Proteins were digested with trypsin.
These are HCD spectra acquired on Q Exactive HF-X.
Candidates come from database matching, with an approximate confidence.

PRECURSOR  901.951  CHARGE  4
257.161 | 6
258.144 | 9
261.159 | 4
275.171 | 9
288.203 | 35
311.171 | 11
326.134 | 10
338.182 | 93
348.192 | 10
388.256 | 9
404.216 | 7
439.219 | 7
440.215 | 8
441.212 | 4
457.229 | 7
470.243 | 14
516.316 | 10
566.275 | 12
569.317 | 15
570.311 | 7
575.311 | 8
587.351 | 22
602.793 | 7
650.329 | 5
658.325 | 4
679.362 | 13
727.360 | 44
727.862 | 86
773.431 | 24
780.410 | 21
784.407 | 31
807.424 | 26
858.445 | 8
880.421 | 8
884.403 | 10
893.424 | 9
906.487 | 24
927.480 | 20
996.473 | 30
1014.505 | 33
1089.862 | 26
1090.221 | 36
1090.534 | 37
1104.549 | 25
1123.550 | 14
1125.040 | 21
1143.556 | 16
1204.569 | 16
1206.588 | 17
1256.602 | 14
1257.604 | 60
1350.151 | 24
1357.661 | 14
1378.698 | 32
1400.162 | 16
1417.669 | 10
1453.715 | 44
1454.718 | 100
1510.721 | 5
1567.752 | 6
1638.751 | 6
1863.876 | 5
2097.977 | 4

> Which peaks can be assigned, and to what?
275.17 y2 +QK; 388.26 y3 +I; 516.32 y4 +Q; 587.35 y5 +A; 773.43 y6 +W; 1104.55 y9 +DCL; 1863.88 y15; 1206.59 y20^2; 1350.15 y22^2 +WT; 1089.86 y27^3; 338.18 b3 +THV; 566.28 b5 +PM; 679.36 b6 +L; 807.42 b7 +Q; 404.22 b7^2; 906.49 b8 +V; 257.16 y2-H2O; 258.14 y2-NH3; 1454.72 y24-H2O^2; 470.24 internal PMLQ

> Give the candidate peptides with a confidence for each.
THVPMLQVWTADKPHPQEEYLDCLWAQIQK [0.99]

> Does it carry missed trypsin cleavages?
Missed sites: 0.

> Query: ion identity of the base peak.
Peak at m/z 1454.718, assigned y24-H2O^2: the last 24 residues (QVWTADKPHPQEEYLDCLWAQIQK), charge 2+ after loss of water.